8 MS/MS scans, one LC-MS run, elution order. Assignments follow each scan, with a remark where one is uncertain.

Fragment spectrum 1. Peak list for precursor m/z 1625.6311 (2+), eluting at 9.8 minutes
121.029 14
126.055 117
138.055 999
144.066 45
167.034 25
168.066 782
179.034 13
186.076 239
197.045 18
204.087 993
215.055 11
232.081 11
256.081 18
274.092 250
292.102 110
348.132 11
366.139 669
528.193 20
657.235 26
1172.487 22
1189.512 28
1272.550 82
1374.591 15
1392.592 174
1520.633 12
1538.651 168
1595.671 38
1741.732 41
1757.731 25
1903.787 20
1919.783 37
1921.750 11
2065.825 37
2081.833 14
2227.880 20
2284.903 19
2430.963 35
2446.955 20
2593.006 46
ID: not identified
Observed mass: 3249.248 Da

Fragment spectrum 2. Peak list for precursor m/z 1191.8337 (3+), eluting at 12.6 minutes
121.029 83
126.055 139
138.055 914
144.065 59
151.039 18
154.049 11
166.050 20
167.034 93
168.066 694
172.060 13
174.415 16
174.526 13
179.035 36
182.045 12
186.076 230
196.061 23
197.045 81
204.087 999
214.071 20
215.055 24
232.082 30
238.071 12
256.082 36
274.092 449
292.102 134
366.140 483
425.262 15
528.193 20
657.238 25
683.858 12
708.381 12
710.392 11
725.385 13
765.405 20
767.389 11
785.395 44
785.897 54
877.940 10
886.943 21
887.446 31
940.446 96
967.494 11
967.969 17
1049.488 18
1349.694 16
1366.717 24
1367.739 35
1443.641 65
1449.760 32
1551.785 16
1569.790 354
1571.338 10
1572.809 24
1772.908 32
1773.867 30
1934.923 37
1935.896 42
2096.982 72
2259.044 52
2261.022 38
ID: VVN(HexNAc4Hex5NeuAc2)STTGPGEHLR as its M+2 isotope, probability 90%
Elemental formula: C141H231N25O81
Matched intensity: 80%
Bonds covered: 4 of 12
Observed mass: 3572.479 Da (M+2 peak)
Residues the ladder does not order: V1-S4, P8-E10, H11-R13
Interpreted peaks:
138.055,oxonium HexNAc fragment
144.065,oxonium HexNAc fragment
168.066,oxonium HexNAc-2H2O
186.076,oxonium HexNAc-H2O
204.087,oxonium HexNAc
274.092,oxonium NeuAc-H2O
292.102,oxonium NeuAc
366.140,oxonium HexHexNAc
425.262,y3+
528.193,oxonium Hex2HexNAc
657.238,oxonium HexHexNAcNeuAc
683.858,Y0++
708.381,y6+
765.405,y7+
785.395,Y1++
785.897,Y1++ isotope
886.943,Y2++
887.446,Y2++ isotope
967.494,y9+
967.969,Y3++
1366.717,Y0+
1569.790,Y1+
1934.923,Y3+
2096.982,Y4+
2259.044,Y5+

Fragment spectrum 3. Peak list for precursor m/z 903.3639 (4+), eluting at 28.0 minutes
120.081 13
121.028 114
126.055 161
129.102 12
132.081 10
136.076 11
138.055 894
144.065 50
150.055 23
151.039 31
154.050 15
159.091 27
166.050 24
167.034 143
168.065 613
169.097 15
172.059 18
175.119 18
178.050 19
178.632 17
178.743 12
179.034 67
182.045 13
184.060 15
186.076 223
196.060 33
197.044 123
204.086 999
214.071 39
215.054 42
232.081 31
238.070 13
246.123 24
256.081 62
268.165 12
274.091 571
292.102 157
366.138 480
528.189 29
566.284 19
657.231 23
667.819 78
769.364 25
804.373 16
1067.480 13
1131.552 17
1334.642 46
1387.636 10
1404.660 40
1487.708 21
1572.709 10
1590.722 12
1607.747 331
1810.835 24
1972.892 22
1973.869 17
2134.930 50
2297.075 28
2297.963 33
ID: no confident match
Observed mass: 3609.426 Da

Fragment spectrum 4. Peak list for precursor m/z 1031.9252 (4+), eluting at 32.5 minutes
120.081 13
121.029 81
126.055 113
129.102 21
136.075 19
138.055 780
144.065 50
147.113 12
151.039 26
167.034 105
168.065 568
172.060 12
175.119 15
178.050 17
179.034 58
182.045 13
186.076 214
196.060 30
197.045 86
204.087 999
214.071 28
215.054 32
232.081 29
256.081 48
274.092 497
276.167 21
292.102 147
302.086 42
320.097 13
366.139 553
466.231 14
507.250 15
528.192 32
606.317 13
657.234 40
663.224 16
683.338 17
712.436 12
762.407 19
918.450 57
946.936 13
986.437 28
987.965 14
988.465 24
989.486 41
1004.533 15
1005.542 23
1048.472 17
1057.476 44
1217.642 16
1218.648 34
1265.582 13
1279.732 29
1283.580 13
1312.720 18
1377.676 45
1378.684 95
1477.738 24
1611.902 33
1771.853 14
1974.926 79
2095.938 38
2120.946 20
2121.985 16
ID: VC(cam)QDC(cam)PLLAPLNDTR with an N-glycan of about 2353 Da, composition not settled, probability 90%
Observed mass: 4123.672 Da
Interpreted peaks:
138.055,oxonium HexNAc fragment
144.065,oxonium HexNAc fragment
168.065,oxonium HexNAc-2H2O
175.119,y1+
186.076,oxonium HexNAc-H2O
204.087,oxonium HexNAc
276.167,y2+
366.139,oxonium HexHexNAc
528.192,oxonium Hex2HexNAc
663.224,b5+
986.437,b8+
987.965,Y1++
988.465,Y1++ isotope
1057.476,b9+
1771.853,Y0+
1974.926,Y1+

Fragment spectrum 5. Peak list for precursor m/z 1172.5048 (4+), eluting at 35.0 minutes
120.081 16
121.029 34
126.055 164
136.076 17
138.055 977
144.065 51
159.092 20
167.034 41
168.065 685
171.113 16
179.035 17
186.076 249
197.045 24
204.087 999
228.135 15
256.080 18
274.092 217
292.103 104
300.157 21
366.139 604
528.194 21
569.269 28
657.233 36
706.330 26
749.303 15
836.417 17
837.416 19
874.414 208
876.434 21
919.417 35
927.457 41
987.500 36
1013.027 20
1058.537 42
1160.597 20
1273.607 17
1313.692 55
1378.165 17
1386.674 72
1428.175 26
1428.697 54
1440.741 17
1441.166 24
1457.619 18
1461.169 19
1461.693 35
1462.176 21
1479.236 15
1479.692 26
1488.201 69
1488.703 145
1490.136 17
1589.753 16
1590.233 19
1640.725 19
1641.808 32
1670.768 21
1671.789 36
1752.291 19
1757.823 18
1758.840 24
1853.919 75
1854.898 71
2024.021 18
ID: N(HexNAc4Hex5NeuAc1)ISDGFDGIPDNVDAALALPAHSYSGR as its M+1 isotope, probability 90%
Elemental formula: C193H301N39O95
Matched intensity: 84%
Bonds covered: 10 of 26
Observed mass: 4685.990 Da (M+1 peak)
Residues the ladder does not order: N1-I2, S3-D7, G8-I9, P10-D11, N12-D14, A15-L17, P20-A21, S23-R27
Interpreted peaks:
120.081,F immonium
136.076,Y immonium
138.055,oxonium HexNAc fragment
144.065,oxonium HexNAc fragment
168.065,oxonium HexNAc-2H2O
171.113,int GI
186.076,oxonium HexNAc-H2O
204.087,oxonium HexNAc
228.135,b2+
274.092,oxonium NeuAc-H2O
292.103,oxonium NeuAc
366.139,oxonium HexHexNAc
528.194,oxonium Hex2HexNAc
569.269,y5+
657.233,oxonium HexHexNAcNeuAc
706.330,y6+
749.303,b7+
874.414,y8+
919.417,b9+
927.457,y18++
987.500,y9+
1058.537,y10+
1313.692,y13+
1386.674,Y0++
1488.201,Y1++
1488.703,Y1++ isotope
1589.753,Y2++
1641.808,y16+
1670.768,Y3++
1853.919,y18+
2024.021,y20+

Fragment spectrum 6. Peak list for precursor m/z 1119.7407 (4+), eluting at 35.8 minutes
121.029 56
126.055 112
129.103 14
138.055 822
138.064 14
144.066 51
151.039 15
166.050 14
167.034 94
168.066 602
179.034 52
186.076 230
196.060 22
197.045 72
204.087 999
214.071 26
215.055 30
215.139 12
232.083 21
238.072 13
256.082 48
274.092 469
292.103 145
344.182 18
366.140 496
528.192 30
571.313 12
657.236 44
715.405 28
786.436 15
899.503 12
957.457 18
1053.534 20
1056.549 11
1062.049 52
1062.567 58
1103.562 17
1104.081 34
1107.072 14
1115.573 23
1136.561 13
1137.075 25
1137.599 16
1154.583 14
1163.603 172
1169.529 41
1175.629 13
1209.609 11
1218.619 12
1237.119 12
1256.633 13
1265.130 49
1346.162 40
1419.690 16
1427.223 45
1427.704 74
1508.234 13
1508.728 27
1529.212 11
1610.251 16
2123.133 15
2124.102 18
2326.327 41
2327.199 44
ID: unknown
Observed mass: 4474.934 Da

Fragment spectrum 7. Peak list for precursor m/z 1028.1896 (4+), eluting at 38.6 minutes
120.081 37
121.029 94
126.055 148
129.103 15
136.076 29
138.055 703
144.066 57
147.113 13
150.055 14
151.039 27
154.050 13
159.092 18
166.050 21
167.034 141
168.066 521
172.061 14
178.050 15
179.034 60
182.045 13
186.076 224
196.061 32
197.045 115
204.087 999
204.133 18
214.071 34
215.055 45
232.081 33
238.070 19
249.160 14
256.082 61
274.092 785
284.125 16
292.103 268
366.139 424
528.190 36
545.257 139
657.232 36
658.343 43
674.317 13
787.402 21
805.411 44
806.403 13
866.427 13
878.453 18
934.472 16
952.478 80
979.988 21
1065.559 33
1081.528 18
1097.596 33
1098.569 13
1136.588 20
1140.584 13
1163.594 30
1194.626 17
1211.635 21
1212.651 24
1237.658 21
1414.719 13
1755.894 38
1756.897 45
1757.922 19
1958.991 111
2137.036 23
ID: YLGNATAIFFLPDEGK carrying about 2353 Da of N-glycan of unsettled composition, taking the precursor as the M+1 isotope peak, probability 90%
Observed mass: 4108.729 Da
Interpreted peaks:
120.081,F immonium
129.103,y1-H2O+
136.076,Y immonium
138.055,oxonium HexNAc fragment
144.066,oxonium HexNAc fragment
147.113,y1+
168.066,oxonium HexNAc-2H2O
186.076,oxonium HexNAc-H2O
204.087,oxonium HexNAc
204.133,y2+
249.160,a2+
366.139,oxonium HexHexNAc
528.190,oxonium Hex2HexNAc
545.257,y5+
658.343,y6+
674.317,b7-NH3+
787.402,b8-NH3+
805.411,y7+
878.453,Y0++
934.472,b9-NH3+
952.478,y8+
979.988,Y1++
1065.559,y9+
1081.528,b10-NH3+
1098.569,b10+
1136.588,y10+
1194.626,b11-NH3+
1211.635,b11+
1237.658,y11+
1755.894,Y0+
1756.897,Y0+ isotope
1958.991,Y1+

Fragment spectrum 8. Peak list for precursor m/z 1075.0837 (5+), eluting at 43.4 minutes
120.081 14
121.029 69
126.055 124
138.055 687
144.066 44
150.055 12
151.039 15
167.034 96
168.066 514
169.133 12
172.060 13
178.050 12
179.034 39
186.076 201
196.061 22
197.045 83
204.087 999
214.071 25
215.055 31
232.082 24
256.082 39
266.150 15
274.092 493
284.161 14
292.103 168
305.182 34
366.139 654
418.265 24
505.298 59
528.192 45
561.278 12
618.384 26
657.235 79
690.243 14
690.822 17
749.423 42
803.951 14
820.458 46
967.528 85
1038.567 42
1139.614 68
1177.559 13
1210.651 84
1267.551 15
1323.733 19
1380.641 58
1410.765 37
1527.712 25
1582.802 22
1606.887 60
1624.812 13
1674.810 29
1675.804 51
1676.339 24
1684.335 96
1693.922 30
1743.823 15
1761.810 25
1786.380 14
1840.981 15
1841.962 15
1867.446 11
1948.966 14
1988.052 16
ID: no reliable match
Observed mass: 5370.382 Da

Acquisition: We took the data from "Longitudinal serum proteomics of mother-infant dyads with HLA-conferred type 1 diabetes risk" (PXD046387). The sample was prepared from Homo sapiens. Serum proteomes were profiled longitudinally in mother-infant dyads with HLA-conferred type 1 diabetes susceptibility, where infants were weaned to extensively hydrolyzed or regular infant formula. Maternal samples were taken in pregnancy, at delivery and postpartum, and infant samples from cord blood onward, to study feeding effects, dyad correlations and perinatal and age-related changes. Experimental condition: material: cord blood serum; clinical group: HLA-conferred type 1 diabetes risk; time: birth. Protease for the digest: trypsin. Measured on Q Exactive HF (HCD).